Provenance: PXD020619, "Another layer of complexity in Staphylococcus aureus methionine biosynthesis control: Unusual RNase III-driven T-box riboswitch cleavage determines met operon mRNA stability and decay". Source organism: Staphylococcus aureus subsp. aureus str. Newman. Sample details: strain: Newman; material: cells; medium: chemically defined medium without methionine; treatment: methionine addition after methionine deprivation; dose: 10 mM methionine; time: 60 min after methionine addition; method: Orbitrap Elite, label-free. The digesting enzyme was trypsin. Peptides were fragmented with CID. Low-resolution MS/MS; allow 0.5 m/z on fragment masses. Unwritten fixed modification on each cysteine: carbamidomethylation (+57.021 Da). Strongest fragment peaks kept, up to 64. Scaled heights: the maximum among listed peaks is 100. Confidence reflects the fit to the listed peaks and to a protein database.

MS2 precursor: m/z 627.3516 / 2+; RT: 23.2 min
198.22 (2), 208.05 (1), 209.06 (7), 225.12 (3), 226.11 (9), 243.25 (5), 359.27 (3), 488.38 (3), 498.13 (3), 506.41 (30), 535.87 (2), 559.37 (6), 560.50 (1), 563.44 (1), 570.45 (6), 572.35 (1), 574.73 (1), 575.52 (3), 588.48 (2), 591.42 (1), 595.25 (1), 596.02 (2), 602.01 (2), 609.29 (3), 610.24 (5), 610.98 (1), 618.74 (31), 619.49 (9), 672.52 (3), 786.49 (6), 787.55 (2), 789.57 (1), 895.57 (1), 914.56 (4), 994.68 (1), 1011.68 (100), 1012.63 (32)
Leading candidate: NKPQNLAEIAR (confidence 0.99)
Elemental formula: C53H92N18O17
Monoisotopic mass: 1252.6888 Da
Precursor error: -0.1 ppm
Matched intensity: 83%
Cleavages seen: 8 of 10
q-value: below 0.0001
Identified fragments: 225.12 b2-H2O | 226.11 b2-NH3 | 243.25 b2 | 359.27 y3 | 488.38 y4 | 506.41 y9++ | 559.37 y5 | 560.50 y5 iso1 | 570.45 y10++ | 618.74 prec-H2O++ | 672.52 y6 | 786.49 y7 | 787.55 y7 iso1 | 895.57 b8 | 914.56 y8 | 1011.68 y9 | 1012.63 y9 iso1